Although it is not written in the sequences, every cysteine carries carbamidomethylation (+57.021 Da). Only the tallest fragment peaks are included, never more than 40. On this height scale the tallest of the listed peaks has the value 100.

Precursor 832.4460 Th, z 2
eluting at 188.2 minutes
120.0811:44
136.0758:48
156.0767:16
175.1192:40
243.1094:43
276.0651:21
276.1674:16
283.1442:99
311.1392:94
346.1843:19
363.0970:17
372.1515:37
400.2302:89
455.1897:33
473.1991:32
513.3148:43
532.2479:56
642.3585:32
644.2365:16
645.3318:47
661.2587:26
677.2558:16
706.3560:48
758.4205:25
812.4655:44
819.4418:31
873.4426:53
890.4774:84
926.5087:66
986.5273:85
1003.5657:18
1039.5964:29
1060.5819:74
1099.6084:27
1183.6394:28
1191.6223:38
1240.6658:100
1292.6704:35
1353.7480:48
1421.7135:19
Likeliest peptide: FYLGGSLNGLELPQR (prob. 0.99)
Elemental formula: C76H118N20O22
Precursor mass error: +2.7 ppm
Backbone bonds with an ion: 10 of 14
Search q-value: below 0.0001
Precursor neutral mass: 1662.877 Da
Marked peaks:
120.0811:44 [F immonium]
136.0758:48 [Y immonium]
156.0767:16 [?]
175.1192:40 [y1]
243.1094:43 [?]
276.0651:21 [?]
276.1674:16 [?]
283.1442:99 [a2]
311.1392:94 [b2]
346.1843:19 [?]
363.0970:17 [?]
372.1515:37 [?]
400.2302:89 [y3]
455.1897:33 [?]
473.1991:32 [?]
513.3148:43 [y4]
532.2479:56 [?]
642.3585:32 [y5]
644.2365:16 [?]
645.3318:47 [?]
661.2587:26 [?]
677.2558:16 [?]
706.3560:48 [?]
758.4205:25 [?]
812.4655:44 [y7]
819.4418:31 [?]
873.4426:53 [?]
890.4774:84 [?]
926.5087:66 [y8]
986.5273:85 [?]
1003.5657:18 [?]
1039.5964:29 [y9]
1060.5819:74 [?]
1099.6084:27 [?]
1183.6394:28 [y11]
1191.6223:38 [?]
1240.6658:100 [y12]
1292.6704:35 [?]
1353.7480:48 [y13]
1421.7135:19 [?]
Probable second peptide in the scan: CDSSNILDILGEGNR (2+), giving 276.0651 b2; 346.1843 y3; 363.0970 b3; 532.2479 y5; 645.3318 y6; 677.2558 b6; 758.4205 y7; 873.4426 y8; 986.5273 y9; 1099.6084 y10

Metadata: The sample: organism: Synechococcus; treatment: cyanophage infection. Proteins were cut into peptides with trypsin. Instrument: Q Exactive; fragmentation: HCD.